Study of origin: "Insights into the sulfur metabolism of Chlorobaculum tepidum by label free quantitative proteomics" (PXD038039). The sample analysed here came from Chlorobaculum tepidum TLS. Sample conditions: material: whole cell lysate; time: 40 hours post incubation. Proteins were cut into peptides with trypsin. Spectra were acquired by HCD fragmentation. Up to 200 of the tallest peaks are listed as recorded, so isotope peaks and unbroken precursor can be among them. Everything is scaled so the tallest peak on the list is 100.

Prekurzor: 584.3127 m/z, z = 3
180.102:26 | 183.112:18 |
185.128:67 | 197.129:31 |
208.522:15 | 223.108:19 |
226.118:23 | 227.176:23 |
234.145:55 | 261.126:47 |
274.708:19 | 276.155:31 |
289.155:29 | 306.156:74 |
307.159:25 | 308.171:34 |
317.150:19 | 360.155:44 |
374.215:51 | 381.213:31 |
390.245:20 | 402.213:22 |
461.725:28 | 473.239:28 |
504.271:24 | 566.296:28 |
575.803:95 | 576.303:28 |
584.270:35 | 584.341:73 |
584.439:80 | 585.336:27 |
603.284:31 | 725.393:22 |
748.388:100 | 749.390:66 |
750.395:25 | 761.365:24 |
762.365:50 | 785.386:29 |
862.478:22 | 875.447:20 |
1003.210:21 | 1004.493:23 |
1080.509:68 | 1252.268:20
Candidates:
1. LALM(+15.99)LIGTHDFAAFSK, probability 0.90
PTMs: oxidation on M4
Calculated monoisotopic mass: 1749.9124 Da
Precursor error: +2.2 ppm
Matched intensity: 16%
Bonds covered: 6 of 15
Taxon: Chlorobaculum tepidum
Observed mass: 1749.916 Da
Residues the ladder does not order: L1-A2, L3-I6, G7-T8, D10-A13, S15-K16
Peak assignments:
- b2, 185.128
- y2, 234.145
- y3, 381.213
- y8(2+), 461.725
- y7, 785.386
- y10, 1080.509